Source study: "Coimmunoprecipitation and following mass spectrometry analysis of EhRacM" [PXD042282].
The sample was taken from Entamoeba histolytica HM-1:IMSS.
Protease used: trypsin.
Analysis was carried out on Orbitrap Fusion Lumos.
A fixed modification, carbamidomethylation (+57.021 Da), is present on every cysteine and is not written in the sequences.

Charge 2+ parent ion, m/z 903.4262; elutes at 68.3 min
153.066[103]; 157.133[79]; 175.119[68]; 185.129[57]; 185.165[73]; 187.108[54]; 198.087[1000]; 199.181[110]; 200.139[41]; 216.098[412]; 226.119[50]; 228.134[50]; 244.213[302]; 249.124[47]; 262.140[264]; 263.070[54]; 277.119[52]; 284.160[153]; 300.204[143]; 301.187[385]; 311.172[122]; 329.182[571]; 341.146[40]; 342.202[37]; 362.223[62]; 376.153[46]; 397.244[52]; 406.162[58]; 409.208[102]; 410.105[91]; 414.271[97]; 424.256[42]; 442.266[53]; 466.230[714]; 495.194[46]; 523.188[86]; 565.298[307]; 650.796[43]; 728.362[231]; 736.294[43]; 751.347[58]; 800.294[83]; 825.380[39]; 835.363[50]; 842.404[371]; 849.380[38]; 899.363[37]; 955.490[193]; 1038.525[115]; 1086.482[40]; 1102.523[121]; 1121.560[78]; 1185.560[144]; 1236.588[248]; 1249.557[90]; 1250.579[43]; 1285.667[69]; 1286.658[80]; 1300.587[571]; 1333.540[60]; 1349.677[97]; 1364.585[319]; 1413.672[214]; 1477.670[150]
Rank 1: GSALIDM[Oxidation]M[Oxidation]INYVGFDK
Confidence in the match: very strong
PTMs: oxidation on M7 and oxidation on M8
Molecular formula: C79H124N18O26S2
Monoisotopic mass: 1804.8376 Da
Mass error: +0.2 ppm
Intensity explained: 74%
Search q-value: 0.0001
Protein's organism: Entamoeba histolytica
Observed mass: 1804.838 Da
Assigned peaks:
m/z 262.140: y2
m/z 409.208: y3
m/z 466.230: y4
m/z 565.298: y5
m/z 728.362: y6
m/z 842.404: y7
m/z 955.490: y8
m/z 1102.523: y9
m/z 1249.557: y10
m/z 1364.585: y11
m/z 1477.670: y12
m/z 216.098: b3
m/z 329.182: b4
m/z 442.266: b5
m/z 825.380: y7-NH3
m/z 1038.525: y9-CH4SO
m/z 1185.560: y10-CH4SO
m/z 1300.587: y11-CH4SO
m/z 1413.672: y12-CH4SO
m/z 198.087: b3-H2O
m/z 311.172: b4-H2O
m/z 424.256: b5-H2O
m/z 301.187: a4
m/z 414.271: a5
m/z 157.133: int AL-CO
m/z 185.129: int AL
m/z 200.139: int IN-CO
m/z 228.134: int IN
m/z 263.070: int DM[Oxidation]
m/z 342.202: int LID
m/z 376.153: int IDM[Oxidation]
m/z 410.105: int DM[Oxidation]M[Oxidation]
m/z 523.188: int IDM[Oxidation]M[Oxidation]